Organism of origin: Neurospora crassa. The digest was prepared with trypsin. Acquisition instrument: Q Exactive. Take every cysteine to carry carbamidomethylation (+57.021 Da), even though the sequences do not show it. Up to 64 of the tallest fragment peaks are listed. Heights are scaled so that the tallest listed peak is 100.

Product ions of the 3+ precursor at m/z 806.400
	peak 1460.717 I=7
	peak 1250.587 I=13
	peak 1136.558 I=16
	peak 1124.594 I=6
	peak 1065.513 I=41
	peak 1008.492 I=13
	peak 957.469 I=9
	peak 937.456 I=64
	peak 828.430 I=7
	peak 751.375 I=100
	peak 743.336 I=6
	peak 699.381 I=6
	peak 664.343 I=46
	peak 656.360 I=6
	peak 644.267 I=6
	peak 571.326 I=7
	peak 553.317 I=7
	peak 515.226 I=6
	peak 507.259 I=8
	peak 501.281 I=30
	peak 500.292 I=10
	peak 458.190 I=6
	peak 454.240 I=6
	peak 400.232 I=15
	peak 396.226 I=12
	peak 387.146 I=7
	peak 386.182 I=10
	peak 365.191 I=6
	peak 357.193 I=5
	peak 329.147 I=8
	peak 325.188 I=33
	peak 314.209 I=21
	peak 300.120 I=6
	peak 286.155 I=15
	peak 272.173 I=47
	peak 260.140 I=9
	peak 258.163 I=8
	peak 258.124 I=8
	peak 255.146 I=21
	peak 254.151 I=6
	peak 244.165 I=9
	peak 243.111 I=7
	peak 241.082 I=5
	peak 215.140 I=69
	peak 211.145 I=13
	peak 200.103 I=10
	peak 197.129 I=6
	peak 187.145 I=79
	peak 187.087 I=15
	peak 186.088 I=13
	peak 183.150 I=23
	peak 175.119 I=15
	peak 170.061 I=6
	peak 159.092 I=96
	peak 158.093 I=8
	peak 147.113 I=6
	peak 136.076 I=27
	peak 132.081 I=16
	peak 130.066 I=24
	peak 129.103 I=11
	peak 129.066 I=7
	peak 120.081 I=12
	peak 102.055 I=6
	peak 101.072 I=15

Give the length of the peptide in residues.
21 amino acid residues.

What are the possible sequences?
TIVWAQEEPLNAGAWSYTQPR - almost certain

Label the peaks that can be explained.
101.072,imm(Q)
102.055,imm(E)
129.066,int(AG)
136.076,imm(Y)
158.093,y1-NH3
159.092,imm(W)
175.119,y1
183.150,int(PL-CO)
186.088,int(NA)
187.145,a2
197.129,b2-H2O
200.103,int(AQ)
211.145,int(PL)
215.140,b2
243.111,int(NAG)
255.146,y2-NH3
258.124,int(WA)
258.163,int(VW-CO)
272.173,y2
286.155,int(VW)
314.209,b3
325.188,int(PLN)
329.147,int(AQE)
357.193,int(VWA)
386.182,int(WAQ)
396.226,int(PLNA)
400.232,y3
458.190,int(AQEE)
500.292,b4
501.281,y4
515.226,int(WAQE)
553.317,b5-H2O
571.326,b5
664.343,y5
699.381,b6
751.375,y6
828.430,b7
937.456,y7
957.469,b8
1008.492,y8
1065.513,y9
1136.558,y10
1250.587,y11
1460.717,y13

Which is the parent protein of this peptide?
2-oxoglutarate dehydrogenase, mitochondrial (tca-7, Q7SC30), residues 1117 to 1137.